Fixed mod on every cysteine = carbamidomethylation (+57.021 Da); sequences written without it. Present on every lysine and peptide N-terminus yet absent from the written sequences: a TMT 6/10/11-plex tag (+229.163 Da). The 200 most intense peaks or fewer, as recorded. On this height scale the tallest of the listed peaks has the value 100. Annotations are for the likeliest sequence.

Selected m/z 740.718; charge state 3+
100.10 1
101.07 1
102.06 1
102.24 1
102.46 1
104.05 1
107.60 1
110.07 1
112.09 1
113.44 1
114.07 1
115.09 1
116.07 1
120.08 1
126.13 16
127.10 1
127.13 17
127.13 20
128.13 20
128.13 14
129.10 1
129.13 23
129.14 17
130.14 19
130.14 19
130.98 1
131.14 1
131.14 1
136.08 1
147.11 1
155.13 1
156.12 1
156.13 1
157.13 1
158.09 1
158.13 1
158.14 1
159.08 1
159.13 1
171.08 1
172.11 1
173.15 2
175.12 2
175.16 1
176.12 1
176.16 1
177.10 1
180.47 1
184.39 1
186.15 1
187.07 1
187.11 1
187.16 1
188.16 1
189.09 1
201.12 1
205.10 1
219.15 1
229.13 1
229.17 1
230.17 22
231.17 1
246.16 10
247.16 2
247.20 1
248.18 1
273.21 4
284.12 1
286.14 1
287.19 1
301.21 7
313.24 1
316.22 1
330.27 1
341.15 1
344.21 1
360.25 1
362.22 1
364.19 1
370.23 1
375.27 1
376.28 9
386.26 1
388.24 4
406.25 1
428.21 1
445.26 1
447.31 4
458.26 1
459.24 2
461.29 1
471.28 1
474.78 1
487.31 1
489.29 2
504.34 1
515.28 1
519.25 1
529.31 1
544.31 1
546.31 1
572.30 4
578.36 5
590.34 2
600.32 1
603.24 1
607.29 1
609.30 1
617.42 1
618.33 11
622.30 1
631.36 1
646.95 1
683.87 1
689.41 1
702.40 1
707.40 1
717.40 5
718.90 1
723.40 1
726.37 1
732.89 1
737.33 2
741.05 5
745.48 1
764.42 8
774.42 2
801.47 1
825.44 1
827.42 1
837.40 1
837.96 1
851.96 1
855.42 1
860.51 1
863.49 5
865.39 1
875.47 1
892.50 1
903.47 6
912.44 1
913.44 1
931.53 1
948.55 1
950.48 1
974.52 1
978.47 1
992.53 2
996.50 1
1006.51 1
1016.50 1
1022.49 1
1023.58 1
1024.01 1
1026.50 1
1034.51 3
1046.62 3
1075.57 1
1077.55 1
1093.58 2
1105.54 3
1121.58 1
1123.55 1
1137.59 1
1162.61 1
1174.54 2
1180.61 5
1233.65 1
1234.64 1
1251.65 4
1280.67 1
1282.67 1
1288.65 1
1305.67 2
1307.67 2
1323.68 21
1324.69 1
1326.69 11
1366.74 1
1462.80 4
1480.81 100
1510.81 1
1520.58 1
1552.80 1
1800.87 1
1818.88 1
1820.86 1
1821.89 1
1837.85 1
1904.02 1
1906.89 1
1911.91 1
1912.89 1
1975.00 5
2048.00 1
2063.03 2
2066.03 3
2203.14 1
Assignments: 175.12 y1 +R, 246.16 y2 +A, 519.25 y5 +TGD, 1046.62 y8 +VAK, 287.19 b1 +G, 344.21 b2 +G, 458.26 b4 +GG, 515.28 b5 +G, 572.30 b6 +G, 726.37 b8 +PG, 855.42 b9 +E, 912.44 b10 +G, 1174.54 b12 +FD, 1975.00 b18, 158.09 y1-17, 229.13 y2-17, 837.40 b9-18, 316.22 a2, 544.31 a6, 827.42 a9, 102.06 immonium E, 112.09 immonium R-17, 120.08 immonium F, 230.17 tag ion, 126.13 reporter ion, 127.13 reporter ion, 127.13 reporter ion, 128.13 reporter ion, 128.13 reporter ion, 129.13 reporter ion, 129.14 reporter ion, 130.14 reporter ion, 130.14 reporter ion, 131.14 reporter ion, 131.14 reporter ion, 176.12 y1 M+1, 231.17 tag ion M+1, 247.16 y2 M+1
Call: GGGGGGPGEGFDVAKTGDAR
Probability: 0.90
Modifications: only the fixed ones
Formula: C88[13C]8H152N26[15N]2O32
Share of listed intensity explained: 44%
Bond coverage: 12 of 19
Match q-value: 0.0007
Source protein: Developmentally-regulated GTP-binding protein 1 (DRG1, Q9Y295)
Species: Homo sapiens
Neutral mass: 2219.132 Da
Order taken from the database: P7-G8, F11-D12, V13-K15, T16-D18

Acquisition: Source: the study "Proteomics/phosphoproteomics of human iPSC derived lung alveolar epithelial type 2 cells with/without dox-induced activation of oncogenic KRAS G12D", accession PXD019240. Species of origin: Homo sapiens. The sample: strain: iPSC line with NKX2-1 GFP and SFTPC tdTomato reporters; material: iPSC-derived alveolar epithelial type 2 cells; genotype: doxycycline-inducible KRAS G12D in AAVS1; extract: whole proteome; tmt mix: doxycycline vs vehicle. Digested with trypsin. Analysis was carried out on Q Exactive HF-X. Peaks come from MaxQuant's processed lists, in which most multiply charged fragments are given as 1+.